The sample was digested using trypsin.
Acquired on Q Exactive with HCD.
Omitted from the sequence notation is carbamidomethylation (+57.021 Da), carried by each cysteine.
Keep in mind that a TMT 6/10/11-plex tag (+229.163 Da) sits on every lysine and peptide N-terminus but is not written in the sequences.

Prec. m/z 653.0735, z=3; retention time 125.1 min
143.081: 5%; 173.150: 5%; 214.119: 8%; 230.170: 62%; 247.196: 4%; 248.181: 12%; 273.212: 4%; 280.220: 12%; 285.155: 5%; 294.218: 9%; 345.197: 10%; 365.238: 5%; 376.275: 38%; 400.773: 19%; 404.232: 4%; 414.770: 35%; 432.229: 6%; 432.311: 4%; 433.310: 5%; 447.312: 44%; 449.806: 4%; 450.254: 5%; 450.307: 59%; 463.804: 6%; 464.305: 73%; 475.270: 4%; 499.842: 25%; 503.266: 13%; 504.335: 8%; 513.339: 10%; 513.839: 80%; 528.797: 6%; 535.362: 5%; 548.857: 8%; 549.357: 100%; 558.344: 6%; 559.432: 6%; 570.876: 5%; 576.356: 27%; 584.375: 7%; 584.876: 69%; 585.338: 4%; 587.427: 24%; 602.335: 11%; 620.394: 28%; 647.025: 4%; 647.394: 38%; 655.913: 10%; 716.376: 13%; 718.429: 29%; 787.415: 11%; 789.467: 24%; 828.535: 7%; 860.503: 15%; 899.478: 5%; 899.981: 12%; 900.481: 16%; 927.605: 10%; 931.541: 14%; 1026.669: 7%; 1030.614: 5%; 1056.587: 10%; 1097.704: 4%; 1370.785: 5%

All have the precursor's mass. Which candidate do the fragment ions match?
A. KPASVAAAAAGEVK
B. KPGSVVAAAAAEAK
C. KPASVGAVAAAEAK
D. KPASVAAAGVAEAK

Option B, KPGSVVAAAAAEAK. The matched b and y ions number 5 for A, 23 for B, 13 for C and 9 for D.

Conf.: confident, 99%
Interpreted peaks: 143.081 = internal AA | 214.119 = internal AAA | 230.170 = intact tag | 285.155 = internal AAAA | 294.218 = b1^2 | 376.275 = y1 | 414.770 = b4^2 | 447.312 = y2 | 464.305 = b5^2 | 513.839 = b6^2 | 549.357 = b7^2 | 558.344 = y3-18 | 559.432 = a1 | 576.356 = y3 | 584.876 = b8^2 | 587.427 = b1 | 620.394 = b9^2 | 647.394 = y4 | 655.913 = b10^2 | 718.429 = y5 | 789.467 = y6 | 828.535 = b4 | 860.503 = y7 | 927.605 = b5 | 931.541 = y8 | 1026.669 = b6 | 1030.614 = y9 | 1097.704 = b7 | 1370.785 = y13